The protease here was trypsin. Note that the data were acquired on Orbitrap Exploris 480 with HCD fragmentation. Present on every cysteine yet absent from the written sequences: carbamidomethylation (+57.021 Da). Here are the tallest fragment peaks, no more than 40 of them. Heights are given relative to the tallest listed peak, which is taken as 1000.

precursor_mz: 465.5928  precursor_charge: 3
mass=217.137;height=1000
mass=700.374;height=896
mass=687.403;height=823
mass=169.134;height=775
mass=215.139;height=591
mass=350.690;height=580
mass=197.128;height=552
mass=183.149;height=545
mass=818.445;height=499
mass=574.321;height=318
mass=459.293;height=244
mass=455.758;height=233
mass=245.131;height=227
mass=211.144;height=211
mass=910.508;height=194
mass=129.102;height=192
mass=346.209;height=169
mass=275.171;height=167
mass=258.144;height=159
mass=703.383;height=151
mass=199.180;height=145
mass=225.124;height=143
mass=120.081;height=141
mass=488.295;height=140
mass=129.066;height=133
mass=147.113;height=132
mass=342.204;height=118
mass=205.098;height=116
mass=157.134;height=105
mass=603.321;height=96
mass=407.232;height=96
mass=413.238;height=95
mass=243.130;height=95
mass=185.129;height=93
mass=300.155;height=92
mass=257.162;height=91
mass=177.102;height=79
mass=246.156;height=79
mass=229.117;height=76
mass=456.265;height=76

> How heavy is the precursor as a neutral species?
1393.757 Da, where the mass equals 3 times (m/z − 1.00728).

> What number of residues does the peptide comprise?
A total of 12 residues.

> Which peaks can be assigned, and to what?
a(2) 215.139, b(2)-H2O 225.124, b(2) 243.130, y(6) 2+ 350.690, y(7) 2+ 407.232, y(8) 2+ 455.758, y(4) 488.295, y(5) 603.321, y(6) 700.374, y(8) 910.508

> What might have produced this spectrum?
* EIEIPLPDKQGR [very strong]
Probable co-eluting peptide: IMIDLAQK (2+), giving y(1) 147.113, b(2) 245.131, y(2) 275.171, y(3) 346.209, y(4) 459.293, y(5) 574.321, y(6) 687.403, y(7) 818.445